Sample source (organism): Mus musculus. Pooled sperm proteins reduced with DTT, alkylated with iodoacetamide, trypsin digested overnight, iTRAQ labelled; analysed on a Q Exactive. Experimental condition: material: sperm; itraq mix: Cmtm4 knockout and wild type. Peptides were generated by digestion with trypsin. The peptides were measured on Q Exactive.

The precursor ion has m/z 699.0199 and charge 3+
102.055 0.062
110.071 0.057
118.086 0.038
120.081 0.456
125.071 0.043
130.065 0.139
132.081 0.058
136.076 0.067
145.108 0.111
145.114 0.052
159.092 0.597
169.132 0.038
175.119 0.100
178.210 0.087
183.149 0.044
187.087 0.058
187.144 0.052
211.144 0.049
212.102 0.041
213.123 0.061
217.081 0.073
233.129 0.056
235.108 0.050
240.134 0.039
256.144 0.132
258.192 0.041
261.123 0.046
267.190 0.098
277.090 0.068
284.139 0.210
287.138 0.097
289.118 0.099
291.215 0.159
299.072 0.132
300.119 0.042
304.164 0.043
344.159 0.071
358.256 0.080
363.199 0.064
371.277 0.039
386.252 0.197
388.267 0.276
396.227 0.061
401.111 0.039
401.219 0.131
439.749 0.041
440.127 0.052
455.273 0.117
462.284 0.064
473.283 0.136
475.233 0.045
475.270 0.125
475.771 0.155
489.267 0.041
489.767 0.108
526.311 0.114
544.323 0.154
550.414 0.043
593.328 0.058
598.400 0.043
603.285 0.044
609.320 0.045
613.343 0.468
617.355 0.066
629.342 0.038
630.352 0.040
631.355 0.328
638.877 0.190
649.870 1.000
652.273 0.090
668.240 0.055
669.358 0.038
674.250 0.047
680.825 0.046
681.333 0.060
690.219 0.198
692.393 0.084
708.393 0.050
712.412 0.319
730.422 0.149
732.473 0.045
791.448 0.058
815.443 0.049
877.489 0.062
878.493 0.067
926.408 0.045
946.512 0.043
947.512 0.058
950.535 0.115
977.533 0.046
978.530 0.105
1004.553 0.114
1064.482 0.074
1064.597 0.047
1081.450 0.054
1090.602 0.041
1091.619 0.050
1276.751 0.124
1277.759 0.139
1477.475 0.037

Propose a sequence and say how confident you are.
(itraq4)-GALSASVFSEGQTLDSPWV
Confidence in the match: 99%

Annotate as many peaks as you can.
- 159.092: imm W
- 613.343: b6-H2O
- 120.081: imm F
- 631.355: b6
- 712.412: b7-H2O
- 386.252: b3
- 544.323: b5
- 730.422: b7
- 473.283: b4
- 401.219: y3
- 455.273: b4-H2O
- 526.311: b5-H2O
- 145.108: cleaved tag
- 358.256: a3
- 878.493: b8 isotope
- 877.489: b8
- 102.055: imm E
- 603.285: y5
- 946.512: b9-H2O
- 304.164: y2
- 300.119: internal DSP
- 118.086: y1